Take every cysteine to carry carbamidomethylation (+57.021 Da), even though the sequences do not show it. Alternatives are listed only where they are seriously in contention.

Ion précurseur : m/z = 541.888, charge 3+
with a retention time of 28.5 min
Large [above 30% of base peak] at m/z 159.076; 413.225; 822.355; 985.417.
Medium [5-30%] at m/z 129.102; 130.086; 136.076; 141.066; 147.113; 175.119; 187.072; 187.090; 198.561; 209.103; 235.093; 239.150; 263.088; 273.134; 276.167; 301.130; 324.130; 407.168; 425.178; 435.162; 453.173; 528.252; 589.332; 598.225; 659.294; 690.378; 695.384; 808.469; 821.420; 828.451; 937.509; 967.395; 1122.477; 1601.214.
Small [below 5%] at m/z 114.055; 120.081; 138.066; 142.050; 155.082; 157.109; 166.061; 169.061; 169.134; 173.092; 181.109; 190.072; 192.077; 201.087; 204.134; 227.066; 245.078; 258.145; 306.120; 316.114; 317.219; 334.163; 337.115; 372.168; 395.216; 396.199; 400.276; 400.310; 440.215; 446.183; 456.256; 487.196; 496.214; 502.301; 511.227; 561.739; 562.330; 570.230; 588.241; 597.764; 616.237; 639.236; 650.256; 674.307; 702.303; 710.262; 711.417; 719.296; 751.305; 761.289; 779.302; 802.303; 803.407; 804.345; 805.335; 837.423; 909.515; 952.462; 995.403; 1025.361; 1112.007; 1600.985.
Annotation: 136.076 -> imm. Y | 157.109 -> y1-H2O | 159.076 -> a2 | 169.061 -> b2-H2O | 173.092 -> AE-CO internal | 175.119 -> y1 | 181.109 -> AH-CO internal | 187.072 -> b2 | 201.087 -> AE internal | 209.103 -> AH internal | 227.066 -> ED-H2O internal | 245.078 -> ED internal | 273.134 -> HY-CO internal | 276.167 -> y2 | 301.130 -> HY internal | 316.114 -> b3 | 324.130 -> DAH internal | 372.168 -> AHY internal | 395.216 -> y3-H2O | 396.199 -> y3-NH3 | 413.225 -> y3 | 453.173 -> EDAH internal | 487.196 -> DAHY internal | 511.227 -> y4-NH3 | 528.252 -> y4 | 561.739 -> y8 2+ | 639.236 -> b6 | 659.294 -> y5 | 719.296 -> y11 2+ | 802.303 -> b7 | 804.345 -> y6-H2O | 805.335 -> y6-NH3 | 822.355 -> y6 | 985.417 -> y7 | 1122.477 -> y8
Candidates, best first:
1) DAEDAHYYMDHTR (confidence 0.99)
Formula: C68H94N20O25S | Calculated mass: 1622.6420 Da | Bonds covered: 10 of 12 | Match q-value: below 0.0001 | From protein: Putative serine/arginine rich splicing factor (A0A3Q0KE47) | Residues: 59-71 | Organism: Schistosoma mansoni | Order taken from the database: D1-A2, D4-A5
Looks chimeric with: VRPLNDLEK (2+), giving 147.113 -> y1 | 695.384 -> b6 | 808.469 -> b7 | 828.451 -> y7 | 937.509 -> b8

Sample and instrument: The sample originates from Schistosoma mansoni. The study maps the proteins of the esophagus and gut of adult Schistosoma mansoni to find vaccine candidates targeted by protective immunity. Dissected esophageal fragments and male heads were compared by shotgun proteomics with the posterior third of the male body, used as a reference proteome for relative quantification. Digestion enzyme: trypsin.